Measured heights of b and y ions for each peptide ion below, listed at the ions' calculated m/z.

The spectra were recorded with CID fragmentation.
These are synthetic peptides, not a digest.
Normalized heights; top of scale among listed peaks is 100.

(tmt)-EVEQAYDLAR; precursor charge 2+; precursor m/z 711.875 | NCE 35
246.156 , 1 (y2)
354.687 , 1 (y6++)
359.213 , 67 (b1)
458.281 , 12 (b2)
474.267 , 4 (y4)
483.238 , 1 (y8++)
532.772 , 3 (y9++)
587.324 , 24 (b3)
637.330 , 5 (y5)
715.382 , 7 (b4)
786.419 , 21 (b5)
836.426 , 13 (y7)
949.483 , 13 (b6)
965.469 , 13 (y8)
1064.510 , 100 (b7)
1177.594 , 8 (b8)
1248.631 , 17 (b9)

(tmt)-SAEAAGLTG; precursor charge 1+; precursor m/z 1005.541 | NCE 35
317.202 , 3 (b1)
388.239 , 7 (b2)
489.267 , 6 (y6)
517.282 , 31 (b3)
588.319 , 35 (b4)
659.356 , 45 (b5)
716.378 , 59 (b6)
829.462 , 100 (b7)
930.509 , 67 (b8)

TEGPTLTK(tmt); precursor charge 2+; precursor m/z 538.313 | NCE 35
231.098 , 4 (b2)
288.119 , 3 (b3)
376.276 , 27 (y1)
385.172 , 2 (b4)
394.758 , 25 (y5++)
423.268 , 76 (y6++)
477.323 , 100 (y2)
486.219 , 5 (b5)
487.790 , 4 (y7++)
590.407 , 13 (y3)
599.304 , 26 (b6)
691.455 , 4 (y4)
700.351 , 5 (b7)
788.508 , 4 (y5)
845.529 , 14 (y6)

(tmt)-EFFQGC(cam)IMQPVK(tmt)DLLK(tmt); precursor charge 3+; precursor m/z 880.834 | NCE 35
359.213 , 14 (b1)
376.276 , 31 (y1)
489.360 , 14 (y2)
506.281 , 22 (b2)
537.868 , 9 (y5++)
587.402 , 3 (y6++)
602.444 , 41 (y3)
635.929 , 64 (y7++)
653.350 , 21 (b3)
699.958 , 19 (y8++)
717.471 , 21 (y4)
765.478 , 22 (y9++)
781.408 , 24 (b4)
822.020 , 12 (y10++)
838.430 , 17 (b5)
902.035 , 7 (y11++)
930.546 , 29 (y12++)
962.515 , 22 (b12++)
994.576 , 14 (y13++)
998.460 , 22 (b6)
1020.028 , 83 (b13++)
1068.110 , 28 (y14++)
1074.729 , 17 (y5)
1076.570 , 22 (b14++)
1111.544 , 21 (b7)
1133.112 , 28 (b15++)
1141.644 , 29 (y15++)
1173.797 , 5 (y6)
1242.585 , 100 (b8)
1270.850 , 41 (y7)
1370.643 , 22 (b9)
1398.908 , 3 (y8)
1529.949 , 3 (y9)
1566.765 , 3 (b11)

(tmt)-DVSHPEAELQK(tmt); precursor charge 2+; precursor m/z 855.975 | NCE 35
345.197 , 15 (b1)
376.276 , 8 (y1)
444.266 , 12 (b2)
504.334 , 7 (y2)
522.300 , 2 (y7++)
531.298 , 20 (b3)
547.769 , 1 (b8++)
590.830 , 2 (y8++)
617.418 , 15 (y3)
634.346 , 1 (y9++)
668.357 , 48 (b4)
683.880 , 9 (y10++)
746.461 , 6 (y4)
765.409 , 1 (b5)
817.498 , 15 (y5)
894.452 , 9 (b6)
946.541 , 4 (y6)
965.489 , 4 (b7)
1043.593 , 100 (y7)
1094.532 , 10 (b8)
1180.652 , 11 (y8)
1207.616 , 5 (b9)
1267.684 , 13 (y9)
1335.674 , 7 (b10)
1366.753 , 7 (y10)

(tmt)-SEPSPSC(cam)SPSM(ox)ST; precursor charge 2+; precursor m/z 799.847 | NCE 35
317.202 , 5 (b1)
354.133 , 2 (y3)
441.165 , 2 (y4)
446.245 , 32 (b2)
538.218 , 59 (y5)
543.298 , 3 (b3)
625.250 , 57 (y6)
630.330 , 97 (b4)
727.382 , 3 (b5)
785.280 , 13 (y7)
814.414 , 22 (b6)
872.312 , 3 (y8)
969.365 , 81 (y9)
974.445 , 78 (b7)
1061.477 , 100 (b8)
1153.450 , 27 (y11)
1158.530 , 1 (b9)
1245.562 , 6 (b10)
1282.493 , 4 (y12)
1392.597 , 6 (b11)

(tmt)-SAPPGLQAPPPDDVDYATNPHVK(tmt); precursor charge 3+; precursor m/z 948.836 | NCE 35
306.705 , 2 (y3++)
317.202 , 3 (b1)
355.232 , 7 (y4++)
376.276 , 35 (y1)
388.239 , 15 (b2)
412.253 , 2 (y5++)
462.777 , 2 (y6++)
475.344 , 21 (y2)
485.292 , 5 (b3)
498.295 , 3 (y7++)
579.827 , 21 (y8++)
582.345 , 1 (b4)
612.403 , 16 (y3)
637.341 , 4 (y9++)
639.366 , 27 (b5)
686.875 , 9 (y10++)
709.456 , 90 (y4)
744.388 , 11 (y11++)
752.450 , 26 (b6)
801.902 , 2 (y12++)
823.499 , 15 (y5)
850.428 , 13 (y13++)
880.509 , 100 (b7)
898.954 , 69 (y14++)
924.546 , 41 (y6)
951.546 , 19 (b8)
982.999 , 21 (y16++)
995.584 , 20 (y7)
1048.599 , 9 (b9)
1103.571 , 2 (y18++)
1158.647 , 27 (y8)
1180.608 , 4 (y20++)
1185.582 , 25 (b21++)
1229.134 , 43 (y21++)
1235.116 , 22 (b22++)
1264.653 , 3 (y22++)
1273.674 , 14 (y9)
1357.731 , 5 (b12)
1372.742 , 9 (y10)
1472.758 , 5 (b13)
1487.769 , 7 (y11)
1571.827 , 2 (b14)
1686.854 , 8 (b15)
1699.849 , 7 (y13)
1796.902 , 9 (y14)
1849.917 , 2 (b16)
1893.954 , 9 (y15)
1920.954 , 2 (b17)

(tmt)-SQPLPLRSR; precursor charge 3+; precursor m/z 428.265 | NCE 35
131.579 , 2 (y2++)
175.119 , 6 (y1)
209.630 , 2 (y3++)
262.151 , 3 (y2)
314.698 , 23 (y5++)
317.202 , 4 (b1)
371.240 , 2 (y6++)
418.252 , 9 (y3)
419.767 , 14 (y7++)
445.261 , 100 (b2)
483.796 , 3 (y8++)
511.321 , 10 (b7++)
531.336 , 3 (y4)
542.314 , 2 (b3)
554.837 , 15 (b8++)
628.389 , 45 (y5)
655.398 , 13 (b4)

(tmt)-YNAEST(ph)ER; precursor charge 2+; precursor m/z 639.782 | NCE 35
304.162 , 100 (y2)
393.234 , 9 (b1)
443.669 , 20 (y7++)
485.176 , 8 (y3)
507.276 , 7 (b2)
572.208 , 31 (y4)
578.314 , 47 (b3)
707.356 , 62 (b4)
772.287 , 10 (y6)
794.388 , 11 (b5)
886.330 , 3 (y7)
975.402 , 6 (b6)
1104.445 , 25 (b7)

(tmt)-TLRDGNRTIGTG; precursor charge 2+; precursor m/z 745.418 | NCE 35
331.218 , 3 (b1)
443.751 , 2 (b6++)
444.302 , 4 (b2)
521.801 , 13 (b7++)
523.771 , 1 (y10++)
572.325 , 2 (b8++)
580.313 , 3 (y11++)
600.403 , 9 (b3)
604.341 , 3 (y6)
628.867 , 3 (b9++)
657.378 , 10 (b10++)
707.902 , 5 (b11++)
715.430 , 100 (b4)
718.384 , 12 (y7)
772.451 , 1 (b5)
775.406 , 60 (y8)
886.494 , 3 (b6)
890.433 , 13 (y9)